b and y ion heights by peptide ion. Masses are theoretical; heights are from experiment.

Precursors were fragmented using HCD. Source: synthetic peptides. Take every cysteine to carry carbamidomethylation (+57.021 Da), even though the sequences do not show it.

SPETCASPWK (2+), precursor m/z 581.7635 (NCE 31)
x=147.1128 y=215 = y1
x=185.0921 y=520 = b2
x=314.1347 y=254 = b3
x=333.1921 y=141 = y2
x=374.6760 y=30 = y6++
x=415.1823 y=96 = b4
x=425.1998 y=24 = y7++
x=430.2449 y=700 = y3
x=489.7211 y=6 = y8++
x=517.2769 y=298 = y4
x=538.2475 y=1000 = y9++
x=575.2130 y=35 = b5
x=588.3140 y=242 = y5
x=646.2501 y=90 = b6
x=733.2821 y=58 = b7
x=748.3447 y=466 = y6
x=830.3349 y=13 = b8
x=849.3923 y=949 = y7
x=978.4349 y=694 = y8
x=1016.4142 y=15 = b9
x=1075.4877 y=52 = y9

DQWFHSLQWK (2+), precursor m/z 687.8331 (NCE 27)
x=147.1128 y=259 = y1
x=244.0928 y=1000 = b2
x=333.1921 y=520 = y2
x=399.7165 y=124 = y6++
x=430.1721 y=465 = b3
x=457.7114 y=9 = b7++
x=461.2507 y=150 = y3
x=473.2507 y=68 = y7++
x=521.7407 y=18 = b8++
x=566.2903 y=653 = y8++
x=574.3348 y=128 = y4
x=577.2405 y=105 = b4
x=614.7803 y=28 = b9++
x=630.3196 y=332 = y9++
x=661.3668 y=495 = y5
x=714.2994 y=192 = b5
x=798.4257 y=716 = y6
x=801.3315 y=112 = b6
x=914.4155 y=108 = b7
x=945.4941 y=582 = y7
x=1042.4741 y=354 = b8
x=1131.5735 y=353 = y8
x=1228.5535 y=111 = b9

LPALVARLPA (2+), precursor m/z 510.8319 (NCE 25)
x=187.1077 y=264 = y2
x=211.1441 y=199 = b2
x=282.1812 y=222 = b3
x=300.1918 y=33 = y3
x=395.2653 y=133 = b4
x=417.7816 y=40 = b8++
x=454.2898 y=1000 = y9++
x=456.2929 y=78 = y4
x=494.3337 y=87 = b5
x=527.3300 y=308 = y5
x=626.3984 y=449 = y6
x=721.4719 y=58 = b7
x=739.4825 y=277 = y7
x=810.5196 y=469 = y8
x=834.5560 y=226 = b8
x=907.5724 y=77 = y9

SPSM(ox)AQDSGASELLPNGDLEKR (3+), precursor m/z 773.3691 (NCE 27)
x=175.1190 y=34 = y1
x=185.0921 y=36 = b2
x=272.1241 y=14 = b3
x=303.2139 y=55 = y2
x=359.1981 y=6 = y6++
x=416.2196 y=8 = y7++
x=419.1595 y=32 = b4
x=464.7460 y=607 = y8++
x=490.1966 y=32 = b5
x=521.2880 y=99 = y9++
x=545.3406 y=29 = y4
x=577.8300 y=29 = y10++
x=618.2552 y=46 = b6
x=642.3513 y=9 = y11++
x=660.3675 y=8 = y5
x=685.8674 y=14 = y12++
x=717.3890 y=33 = y6
x=721.3859 y=6 = y13++
x=733.2821 y=32 = b7
x=749.8966 y=14 = y14++
x=793.4127 y=36 = y15++
x=820.3141 y=16 = b8
x=831.4319 y=53 = y7
x=850.9261 y=49 = y16++
x=877.3356 y=30 = b9
x=914.9554 y=53 = y17++
x=928.4847 y=1000 = y8
x=948.3727 y=78 = b10
x=950.4739 y=76 = y18++
x=1023.9916 y=29 = y19++
x=1035.4048 y=19 = b11
x=1041.5687 y=99 = y9
x=1067.5077 y=60 = y20++
x=1154.6528 y=23 = y10
x=1164.4474 y=168 = b12
x=1277.5314 y=97 = b13
x=1390.6155 y=43 = b14